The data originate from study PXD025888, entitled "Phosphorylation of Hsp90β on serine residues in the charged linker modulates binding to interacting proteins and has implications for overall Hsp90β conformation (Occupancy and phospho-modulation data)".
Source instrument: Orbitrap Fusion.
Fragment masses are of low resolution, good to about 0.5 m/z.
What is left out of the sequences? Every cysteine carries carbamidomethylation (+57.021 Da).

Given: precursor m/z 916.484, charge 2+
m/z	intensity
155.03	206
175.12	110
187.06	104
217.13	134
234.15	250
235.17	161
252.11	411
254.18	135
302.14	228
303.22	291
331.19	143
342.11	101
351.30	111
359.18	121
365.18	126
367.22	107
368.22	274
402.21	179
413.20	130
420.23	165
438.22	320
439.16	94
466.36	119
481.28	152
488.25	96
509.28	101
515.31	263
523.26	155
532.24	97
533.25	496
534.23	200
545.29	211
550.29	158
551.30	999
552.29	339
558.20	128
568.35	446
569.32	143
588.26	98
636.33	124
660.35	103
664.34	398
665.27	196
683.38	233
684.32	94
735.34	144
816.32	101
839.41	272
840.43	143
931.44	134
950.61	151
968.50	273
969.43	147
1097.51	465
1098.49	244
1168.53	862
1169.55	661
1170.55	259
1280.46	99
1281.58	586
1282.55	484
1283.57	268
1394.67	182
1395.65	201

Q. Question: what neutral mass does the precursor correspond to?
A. That works out to 1830.953 Da: (m/z − 1.00728) × 2.

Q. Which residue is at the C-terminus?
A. The residue is lysine (K).

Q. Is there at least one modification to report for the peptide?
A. Yes. Modification list: a heavy SILAC label on K4 and a heavy SILAC label on K17.

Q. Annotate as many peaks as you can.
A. y1+ (155.03) | b2+ (187.06) | y2+ (254.18) | b3+ (302.14) | y3+ (368.22) | b4-H2O+ (420.23) | b4+ (438.22) | b4+ isotope (439.16) | y4+ (481.28) | a5+ (523.26) | b5-H2O+ (533.25) | y5-H2O+ (550.29) | b5+ (551.30) | b5+ isotope (552.29) | y5+ (568.35) | y5+ isotope (569.32) | a6+ (636.33) | b6+ (664.34) | b6+ isotope (665.27) | y6+ (683.38) | y6+ isotope (684.32) | b7+ (735.34) | y8+ (839.41) | y8+ isotope (840.43) | y9+ (968.50) | y9+ isotope (969.43) | y10+ (1097.51) | y10+ isotope (1098.49) | y11+ (1168.53) | y11+ isotope (1169.55) | y12+ (1281.58) | y12+ isotope (1282.55) | y13+ (1394.67)

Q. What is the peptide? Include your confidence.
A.
1. ADDK[+8.0142]LIAEEGVDSLNVK[+8.0142], 0.99

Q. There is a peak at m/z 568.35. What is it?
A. m/z 568.35 is assigned as y5+, that is, the last 5 residues (SLNVK), charge 1+.

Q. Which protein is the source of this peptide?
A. Mitochondrial proton/calcium exchanger protein (LETM1, O95202), residues 357 to 373.